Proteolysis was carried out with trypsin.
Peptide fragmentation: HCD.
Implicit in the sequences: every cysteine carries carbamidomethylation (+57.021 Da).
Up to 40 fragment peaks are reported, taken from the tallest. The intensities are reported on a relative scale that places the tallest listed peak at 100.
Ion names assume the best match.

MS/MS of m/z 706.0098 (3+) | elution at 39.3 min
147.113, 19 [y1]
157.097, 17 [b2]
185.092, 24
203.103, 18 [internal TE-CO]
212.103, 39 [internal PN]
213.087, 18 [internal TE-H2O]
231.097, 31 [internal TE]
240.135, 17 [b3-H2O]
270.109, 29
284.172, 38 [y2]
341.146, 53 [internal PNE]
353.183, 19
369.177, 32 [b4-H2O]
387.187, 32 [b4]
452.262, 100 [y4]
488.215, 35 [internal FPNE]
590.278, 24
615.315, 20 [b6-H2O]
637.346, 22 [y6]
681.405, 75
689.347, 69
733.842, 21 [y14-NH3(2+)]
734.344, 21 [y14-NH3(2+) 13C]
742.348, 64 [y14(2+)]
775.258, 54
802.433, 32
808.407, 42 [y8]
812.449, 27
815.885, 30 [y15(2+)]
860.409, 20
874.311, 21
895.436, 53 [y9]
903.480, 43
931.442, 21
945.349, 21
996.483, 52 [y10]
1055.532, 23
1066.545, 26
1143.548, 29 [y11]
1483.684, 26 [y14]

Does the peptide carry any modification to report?
Nope.

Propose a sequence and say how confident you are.
VGTEVFPNEFTSGNGQPAHK
Confidence: firm, 99%
Could also be: none in contention

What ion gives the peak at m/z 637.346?
The ion y6 accounts for m/z 637.346: the last 6 residues (GQPAHK), charge 1+.

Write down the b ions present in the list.
b2 and b4.

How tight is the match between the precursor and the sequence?
The m/z should be 706.0080 in theory, so the error is +2.6 ppm.